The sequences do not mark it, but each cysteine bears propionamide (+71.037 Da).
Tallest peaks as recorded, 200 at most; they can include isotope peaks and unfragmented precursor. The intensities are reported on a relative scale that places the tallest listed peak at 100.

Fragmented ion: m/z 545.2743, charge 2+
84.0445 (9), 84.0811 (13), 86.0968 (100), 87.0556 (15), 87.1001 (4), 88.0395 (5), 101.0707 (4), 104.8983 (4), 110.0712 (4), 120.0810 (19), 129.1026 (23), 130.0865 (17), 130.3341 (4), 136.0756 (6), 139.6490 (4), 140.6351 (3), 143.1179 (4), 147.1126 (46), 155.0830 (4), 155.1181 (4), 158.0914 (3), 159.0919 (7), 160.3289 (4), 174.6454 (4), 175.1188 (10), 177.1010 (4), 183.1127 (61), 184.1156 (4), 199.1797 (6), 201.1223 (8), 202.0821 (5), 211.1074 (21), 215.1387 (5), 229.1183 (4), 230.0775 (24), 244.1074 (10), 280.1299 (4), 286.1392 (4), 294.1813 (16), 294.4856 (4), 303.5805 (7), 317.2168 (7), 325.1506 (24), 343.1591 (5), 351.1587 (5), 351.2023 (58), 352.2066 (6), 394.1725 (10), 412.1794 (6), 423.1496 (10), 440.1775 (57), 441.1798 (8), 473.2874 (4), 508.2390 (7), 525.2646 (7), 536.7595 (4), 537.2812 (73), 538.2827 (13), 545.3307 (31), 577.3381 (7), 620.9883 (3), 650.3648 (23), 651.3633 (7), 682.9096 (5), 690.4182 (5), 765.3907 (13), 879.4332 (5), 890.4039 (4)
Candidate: [Gln->pyro-Glu]-QVNDIWGFK (prob. 99%)
Mods: cyclisation to pyroglutamate on the N-terminus; Intensity explained: 79%; Protein match: Beta-ureidopropionase (UPB1, A7MBE8); Location: 349-357; Organism: Bos taurus; Order not fixed by the main ion series: Q1-V2
Assignments: a1 84.0445, immonium K-NH3 84.0811, immonium L/I 86.0968, immonium N 87.0556, immonium L/I 13C 87.1001, immonium D 88.0395, immonium Q 101.0707, immonium F 120.0810, y1-H2O 129.1026, y1-NH3 130.0865, y1 147.1126, immonium W 159.0919, a2 183.1127, a2 13C 184.1156, int. DI-CO 201.1223, int. ND-CO 202.0821, b2 211.1074, int. DI 229.1183, int. ND 230.0775, int. WG 244.1074, y2 294.1813, b3 325.1506, int. NDI 343.1591, y3 351.2023, y3 13C 352.2066, a4 412.1794, b4-NH3 423.1496, b4 440.1775, b4 13C 441.1798, parent-NH3²⁺ 536.7595, y4 537.2812, y4 13C 538.2827, y5 650.3648, y5 13C 651.3633, y6 765.3907, y7 879.4332

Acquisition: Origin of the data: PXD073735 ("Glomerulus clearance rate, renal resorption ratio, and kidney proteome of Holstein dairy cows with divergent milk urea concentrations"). The sample analysed here came from Bos taurus. Recorded for this sample: strain: German Holstein; material: kidney cortex and medulla; medium: total mixed ration, 15% crude protein. Protease used: trypsin. Instrument for these spectra: Q Exactive HF.